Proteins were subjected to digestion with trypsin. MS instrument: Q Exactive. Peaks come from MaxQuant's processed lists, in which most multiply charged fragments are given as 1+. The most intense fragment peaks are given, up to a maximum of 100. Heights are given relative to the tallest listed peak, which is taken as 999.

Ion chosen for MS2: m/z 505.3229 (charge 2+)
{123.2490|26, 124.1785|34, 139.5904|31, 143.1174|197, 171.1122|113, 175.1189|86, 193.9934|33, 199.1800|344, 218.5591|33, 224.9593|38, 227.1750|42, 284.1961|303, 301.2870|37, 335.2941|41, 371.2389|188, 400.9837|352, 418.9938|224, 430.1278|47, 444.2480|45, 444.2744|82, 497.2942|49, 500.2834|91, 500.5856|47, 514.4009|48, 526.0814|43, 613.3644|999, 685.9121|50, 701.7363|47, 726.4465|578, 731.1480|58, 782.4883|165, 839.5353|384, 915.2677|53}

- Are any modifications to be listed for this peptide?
  None.

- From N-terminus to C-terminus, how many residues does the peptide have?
  9 amino acid residues.

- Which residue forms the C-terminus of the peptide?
  Arginine (R)

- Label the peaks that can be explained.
  143.1174 [a2] | 171.1122 [b2] | 175.1189 [y1] | 199.1800 [int(IL-CO)] | 227.1750 [int(IL)] | 284.1961 [b3] | 371.2389 [y3] | 500.2834 [y4] | 613.3644 [y5] | 726.4465 [y6] | 839.5353 [y7]

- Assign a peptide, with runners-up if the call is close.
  {"GILIIEPVR": "99%"}